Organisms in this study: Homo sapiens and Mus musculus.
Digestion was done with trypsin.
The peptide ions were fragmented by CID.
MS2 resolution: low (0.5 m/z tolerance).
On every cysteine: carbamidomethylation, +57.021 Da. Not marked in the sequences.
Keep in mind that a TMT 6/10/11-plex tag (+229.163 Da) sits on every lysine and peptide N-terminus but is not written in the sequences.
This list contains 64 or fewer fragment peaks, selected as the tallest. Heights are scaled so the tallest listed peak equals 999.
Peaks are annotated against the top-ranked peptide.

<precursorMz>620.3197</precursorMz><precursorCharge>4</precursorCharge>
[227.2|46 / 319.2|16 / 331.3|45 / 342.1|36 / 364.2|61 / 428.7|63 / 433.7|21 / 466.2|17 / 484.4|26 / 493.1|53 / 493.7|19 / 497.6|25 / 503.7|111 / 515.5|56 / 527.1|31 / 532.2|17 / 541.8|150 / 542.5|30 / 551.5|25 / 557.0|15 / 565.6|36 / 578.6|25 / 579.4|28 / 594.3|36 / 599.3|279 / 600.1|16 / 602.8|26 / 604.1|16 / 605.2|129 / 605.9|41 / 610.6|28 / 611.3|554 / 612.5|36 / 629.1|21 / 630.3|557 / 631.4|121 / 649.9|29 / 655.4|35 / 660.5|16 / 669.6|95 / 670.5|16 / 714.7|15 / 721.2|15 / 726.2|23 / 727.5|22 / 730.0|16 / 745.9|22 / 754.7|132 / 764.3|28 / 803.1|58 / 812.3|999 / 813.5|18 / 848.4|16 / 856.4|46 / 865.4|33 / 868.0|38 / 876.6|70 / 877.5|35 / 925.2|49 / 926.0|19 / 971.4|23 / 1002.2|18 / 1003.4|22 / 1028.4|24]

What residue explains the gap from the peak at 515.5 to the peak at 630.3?
They sit 114.8 apart, and that matches aspartate (D) (residue mass 115.0).

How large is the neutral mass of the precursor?
Computed: 2477.250 Da. Method: (m/z − 1.00728) × 4.

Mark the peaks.
331.3 -> b1+; 503.7 -> y14+++; 515.5 -> b3+; 541.8 -> y15+++; 630.3 -> b4+; 631.4 -> b4+ 13C; 669.6 -> y12++; 727.5 -> b5+; 754.7 -> y14++; 812.3 -> y15++; 856.4 -> b6+; 876.6 -> y16++; 925.2 -> y17++; 1003.4 -> y9+

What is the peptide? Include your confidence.
  TPSDPENGLVHVHTGIEFGSR, 99%

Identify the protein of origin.
Complement component receptor 1-like protein (Cr1l, Q62479, Mus musculus), residues 251 to 271.

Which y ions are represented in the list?
y9, y12, y14, y15, y16 and y17.